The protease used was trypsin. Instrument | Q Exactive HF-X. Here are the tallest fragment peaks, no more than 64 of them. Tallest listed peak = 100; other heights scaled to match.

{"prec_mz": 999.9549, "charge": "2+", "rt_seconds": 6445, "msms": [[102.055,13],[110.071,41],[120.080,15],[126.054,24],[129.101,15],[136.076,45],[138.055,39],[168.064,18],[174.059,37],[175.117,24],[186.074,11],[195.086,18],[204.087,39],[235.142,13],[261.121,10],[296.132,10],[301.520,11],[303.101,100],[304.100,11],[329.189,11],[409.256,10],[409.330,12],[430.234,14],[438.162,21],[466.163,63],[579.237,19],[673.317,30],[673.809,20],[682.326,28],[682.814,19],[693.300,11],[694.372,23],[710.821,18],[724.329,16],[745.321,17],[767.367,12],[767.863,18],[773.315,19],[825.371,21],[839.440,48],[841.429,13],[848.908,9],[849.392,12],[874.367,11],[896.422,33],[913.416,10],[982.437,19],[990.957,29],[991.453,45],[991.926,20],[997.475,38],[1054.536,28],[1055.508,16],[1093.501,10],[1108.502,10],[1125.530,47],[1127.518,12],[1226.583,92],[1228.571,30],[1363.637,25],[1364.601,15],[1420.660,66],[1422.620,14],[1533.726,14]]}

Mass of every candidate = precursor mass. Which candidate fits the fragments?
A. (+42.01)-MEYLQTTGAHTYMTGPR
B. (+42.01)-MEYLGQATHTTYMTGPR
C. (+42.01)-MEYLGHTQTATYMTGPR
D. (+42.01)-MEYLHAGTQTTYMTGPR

The answer is C.

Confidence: secure, 99%
Annotated peaks: {"immonium E": 102.055, "immonium H": 110.071, "immonium Y": 136.076, "b_1": 174.059, "y_1": 175.117, "internal GH": 195.086, "internal GHT": 296.132, "b_2": 303.101, "y_3": 329.189, "y_4": 430.234, "a_3": 438.162, "b_3": 466.163, "b_4": 579.237, "y_12-H2O++": 673.317, "y_12-NH3++": 673.809, "y_12++": 682.326, "y_13++": 710.821, "y_6": 724.329, "y_14++": 767.367, "y_14++ isotope": 767.863, "b_6": 773.315, "y_7": 825.371, "y_15++": 848.908, "b_7": 874.367, "y_8": 896.422, "y_16++": 913.416, "p-H2O++": 990.957, "p-NH3++": 991.453, "y_9": 997.475, "y_10-NH3": 1108.502, "y_10": 1125.530, "y_11": 1226.583, "y_12": 1363.637, "y_13": 1420.660, "y_14": 1533.726}